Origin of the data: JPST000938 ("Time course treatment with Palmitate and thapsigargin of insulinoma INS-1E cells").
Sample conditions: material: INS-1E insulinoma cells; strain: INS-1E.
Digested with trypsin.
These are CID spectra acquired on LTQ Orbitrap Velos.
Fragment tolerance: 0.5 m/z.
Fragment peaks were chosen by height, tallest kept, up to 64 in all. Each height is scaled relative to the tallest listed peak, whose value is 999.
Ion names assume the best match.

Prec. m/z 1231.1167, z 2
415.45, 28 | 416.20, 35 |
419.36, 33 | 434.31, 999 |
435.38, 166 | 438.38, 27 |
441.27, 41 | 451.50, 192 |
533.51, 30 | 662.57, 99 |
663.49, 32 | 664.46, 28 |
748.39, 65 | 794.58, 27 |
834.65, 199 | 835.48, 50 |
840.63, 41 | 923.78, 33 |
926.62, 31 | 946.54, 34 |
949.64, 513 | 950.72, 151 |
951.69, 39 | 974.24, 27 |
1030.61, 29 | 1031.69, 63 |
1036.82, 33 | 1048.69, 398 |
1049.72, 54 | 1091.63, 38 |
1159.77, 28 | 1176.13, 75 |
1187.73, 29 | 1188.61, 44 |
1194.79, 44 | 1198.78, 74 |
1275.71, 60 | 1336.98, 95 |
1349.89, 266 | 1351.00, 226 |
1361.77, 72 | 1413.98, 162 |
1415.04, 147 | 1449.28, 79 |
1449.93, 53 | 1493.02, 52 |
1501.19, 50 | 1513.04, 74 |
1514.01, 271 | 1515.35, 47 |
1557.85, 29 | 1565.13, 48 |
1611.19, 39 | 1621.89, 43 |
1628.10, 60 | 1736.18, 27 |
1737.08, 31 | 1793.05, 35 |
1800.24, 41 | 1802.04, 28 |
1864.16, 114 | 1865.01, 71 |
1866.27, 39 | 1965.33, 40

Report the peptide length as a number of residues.
Residue count: 16.

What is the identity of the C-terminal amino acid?
Lysine (K)

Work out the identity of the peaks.
y1: 451.50
y4: 840.63
y7: 1187.73
y9: 1413.98
y10: 1513.04
y11: 1628.10
b1: 434.31
b2: 533.51
b3: 662.57
b5: 834.65
b6: 949.64
b7: 1048.69
b10: 1361.77
b12: 1621.89
b14: 1864.16
b7-H2O: 1030.61
b7-NH3: 1031.69
b1 M+1: 435.38
b3 M+1: 663.49
b5 M+1: 835.48
b6 M+1: 950.72
b7 M+1: 1049.72
y9 M+1: 1415.04
b14 M+1: 1865.01

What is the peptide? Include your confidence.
{"[iTRAQ8plex]-EVEGDDVPESIM[Oxidation]LEM[Oxidation]K[iTRAQ8plex]": "99%"}